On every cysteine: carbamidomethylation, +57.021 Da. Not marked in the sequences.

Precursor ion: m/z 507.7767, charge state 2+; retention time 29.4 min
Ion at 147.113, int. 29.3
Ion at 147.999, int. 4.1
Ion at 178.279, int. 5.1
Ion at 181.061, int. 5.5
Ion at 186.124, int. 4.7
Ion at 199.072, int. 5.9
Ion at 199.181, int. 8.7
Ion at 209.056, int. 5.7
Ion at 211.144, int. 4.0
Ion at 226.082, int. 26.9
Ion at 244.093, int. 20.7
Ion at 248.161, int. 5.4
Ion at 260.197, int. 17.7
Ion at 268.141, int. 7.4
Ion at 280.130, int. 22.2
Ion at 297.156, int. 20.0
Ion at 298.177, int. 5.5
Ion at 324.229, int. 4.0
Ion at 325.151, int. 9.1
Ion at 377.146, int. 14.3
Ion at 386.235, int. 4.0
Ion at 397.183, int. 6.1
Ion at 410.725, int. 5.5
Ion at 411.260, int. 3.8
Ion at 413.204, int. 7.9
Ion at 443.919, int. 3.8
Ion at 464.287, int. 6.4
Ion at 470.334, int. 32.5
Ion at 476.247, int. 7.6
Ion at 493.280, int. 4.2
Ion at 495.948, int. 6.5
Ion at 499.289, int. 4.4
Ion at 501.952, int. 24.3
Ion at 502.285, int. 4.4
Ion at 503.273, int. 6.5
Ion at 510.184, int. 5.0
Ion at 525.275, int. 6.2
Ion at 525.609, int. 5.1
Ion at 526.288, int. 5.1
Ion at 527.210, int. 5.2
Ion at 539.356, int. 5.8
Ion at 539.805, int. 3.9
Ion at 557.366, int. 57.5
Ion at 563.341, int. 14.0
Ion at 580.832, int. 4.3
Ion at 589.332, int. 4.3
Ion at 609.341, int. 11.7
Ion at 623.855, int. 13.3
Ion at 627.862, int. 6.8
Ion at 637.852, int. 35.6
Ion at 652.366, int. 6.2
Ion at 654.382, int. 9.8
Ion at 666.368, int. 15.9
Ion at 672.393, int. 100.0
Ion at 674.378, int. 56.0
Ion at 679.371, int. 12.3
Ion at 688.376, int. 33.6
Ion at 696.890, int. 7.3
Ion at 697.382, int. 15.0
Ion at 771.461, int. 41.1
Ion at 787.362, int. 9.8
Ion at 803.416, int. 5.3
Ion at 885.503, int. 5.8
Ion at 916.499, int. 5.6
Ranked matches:
  ENVDSPLLK | very strong
Calculated mass: 1013.5393 Da
Error: -0.5 ppm
Matched intensity: 45%
Bond coverage: 7 of 8
Observed mass: 1013.539 Da
Order not shown by the fragments: P6-L7
Peak assignments:
y6: 672.393
y5: 557.366
y7: 771.461
y4: 470.334
y1: 147.113
b2-H2O: 226.082
b2: 244.093
y2: 260.197
y6-H2O: 654.382
b3-H2O: 325.151
internal DSPL: 413.204
y8: 885.503
y5-H2O: 539.356
internal SPL: 298.177
b5-H2O: 527.210
y7++: 386.235
internal PLL: 324.229
internal PL: 211.144
internal SPLL: 411.260

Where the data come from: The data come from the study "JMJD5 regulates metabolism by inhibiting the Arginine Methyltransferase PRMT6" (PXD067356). Species in the dataset: Homo sapiens and Mus musculus. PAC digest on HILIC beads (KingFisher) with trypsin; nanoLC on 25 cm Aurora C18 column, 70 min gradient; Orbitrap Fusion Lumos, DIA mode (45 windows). Sample details: genotype: JMJD5 wild type. Digest: trypsin. Run on Orbitrap Fusion Lumos, fragmented with HCD.